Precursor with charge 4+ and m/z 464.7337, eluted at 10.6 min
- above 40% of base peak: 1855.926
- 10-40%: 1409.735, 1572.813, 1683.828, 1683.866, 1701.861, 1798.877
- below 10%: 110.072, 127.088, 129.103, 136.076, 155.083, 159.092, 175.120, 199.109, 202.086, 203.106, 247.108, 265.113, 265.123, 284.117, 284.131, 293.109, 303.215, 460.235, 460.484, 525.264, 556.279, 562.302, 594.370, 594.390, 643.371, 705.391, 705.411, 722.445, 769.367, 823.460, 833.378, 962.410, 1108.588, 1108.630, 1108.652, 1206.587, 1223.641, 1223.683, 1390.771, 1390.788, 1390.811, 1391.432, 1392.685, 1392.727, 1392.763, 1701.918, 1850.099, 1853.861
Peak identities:
- 175.120: y1+ +R
- 303.215: y2+ +K
- 594.370: y4+ +KY
- 722.445: y5+ +Q
- 823.460: y6+ +T
- 1108.630: y8+ +RE
- 1223.641: y9+ +D
- 1409.735: y10+ +W
- 705.391: y10++
- 1572.813: y11+ +Y
- 1701.861: y12+ +E
- 1798.877: y13+ +P
- 155.083: b2+ +GP
- 284.131: b3+ +E
- 705.411: y5-NH3+
- 1206.587: y9-NH3+
- 1392.685: y10-NH3+
- 1683.828: y12-H2O+
- 127.088: a2+
- 460.235: precursor-H2O++++
- 460.484: precursor-NH3++++
- 1855.926: precursor+
- 136.076: imm Y
- 159.092: imm W
Potential peptides:
1) GPEYWDRETQKYKR	very high
Modified residues: none; Monoisotopic mass: 1854.9013 Da; Error: +2.4 ppm; Intensity explained: 76%; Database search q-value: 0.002; Protein's organism: Homo sapiens; Neutral mass: 1854.906 Da; Residues whose order the peaks leave open: R7-E8, K11-Y12

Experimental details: Sample from Homo sapiens. Sample conditions: run type: fraction series; strain: IHW09063; material: HLA-homozygous B lymphoblastoid cells; medium: RPMI with 15% fetal bovine serum and sodium pyruvate; extract: HLA-DQ-bound peptides (SPVL3 antibody affinity eluate); fraction: RP-HPLC fraction 18. Prep note: protease digestion skipped. Acquisition instrument: TripleTOF 5600.